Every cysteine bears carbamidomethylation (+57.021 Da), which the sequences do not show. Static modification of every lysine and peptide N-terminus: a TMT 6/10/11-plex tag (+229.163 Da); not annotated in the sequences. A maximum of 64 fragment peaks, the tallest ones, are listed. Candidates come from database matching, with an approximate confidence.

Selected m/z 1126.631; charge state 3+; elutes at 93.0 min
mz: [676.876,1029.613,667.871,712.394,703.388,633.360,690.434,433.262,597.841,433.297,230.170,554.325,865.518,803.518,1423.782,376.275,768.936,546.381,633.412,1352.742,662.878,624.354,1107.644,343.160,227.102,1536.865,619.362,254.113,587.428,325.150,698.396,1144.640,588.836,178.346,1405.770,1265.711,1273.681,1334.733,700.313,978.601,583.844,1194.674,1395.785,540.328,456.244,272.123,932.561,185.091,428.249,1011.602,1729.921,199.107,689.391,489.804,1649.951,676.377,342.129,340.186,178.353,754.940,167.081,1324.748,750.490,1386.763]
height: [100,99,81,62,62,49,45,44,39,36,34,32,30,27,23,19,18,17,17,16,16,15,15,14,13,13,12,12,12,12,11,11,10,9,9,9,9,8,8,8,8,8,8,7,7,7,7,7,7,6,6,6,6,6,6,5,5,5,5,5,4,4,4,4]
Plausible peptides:
1) KYDLESASAILPSSALEDPELGSLGK - 0.90
Bond coverage: 22 of 25 | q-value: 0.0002 | Source protein: Rab11 family-interacting protein 5 (Rab11fip5, Q8R361) | Location: 202-227 | Protein's organism: Mus musculus | Measured neutral mass: 3376.871 Da | Residues whose order the peaks leave open: P12-A15
Peak annotations:
167.08,int PS-H2O
185.09,int PS
199.11,int PE-CO
227.10,int PE
230.17,tag ion
254.11,int PSS-H2O
272.12,int PSS
340.19,int PEL
342.13,int EDP
343.16,int PSSA
376.28,y1
433.26,b3(2+)
433.30,y2
456.24,int PSSAL
489.80,b4(2+)
546.38,y3
554.33,b5(2+)
587.43,b1
588.84,b6-H2O(2+)
597.84,b6(2+)
624.35,b7-H2O(2+)
633.36,b7(2+)
633.41,y4
667.87,b8-H2O(2+)
676.88,b8(2+)
690.43,y5
703.39,b9-H2O(2+)
712.39,b9(2+)
750.49,b2
768.94,b10(2+)
803.52,y6
865.52,b3
932.56,y7
978.60,b4
1011.60,y8-H2O
1029.61,y8
1107.64,b5
1144.64,y9
1194.67,b6
1265.71,b7
1273.68,y10
1324.75,a8
1334.73,b8-H2O
1352.74,b8
1386.76,y11
1395.79,a9
1405.77,b9-H2O
1423.78,b9
1536.87,b10
1649.95,b11

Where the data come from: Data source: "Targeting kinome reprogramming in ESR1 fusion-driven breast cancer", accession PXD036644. Species listed for the study: Homo sapiens and Mus musculus. Sample details: material: patient-derived xenograft tumor; clinical group: ER-positive breast cancer; fraction: 05. enzyme=trypsin. Instrument: LTQ Orbitrap; fragmentation: HCD.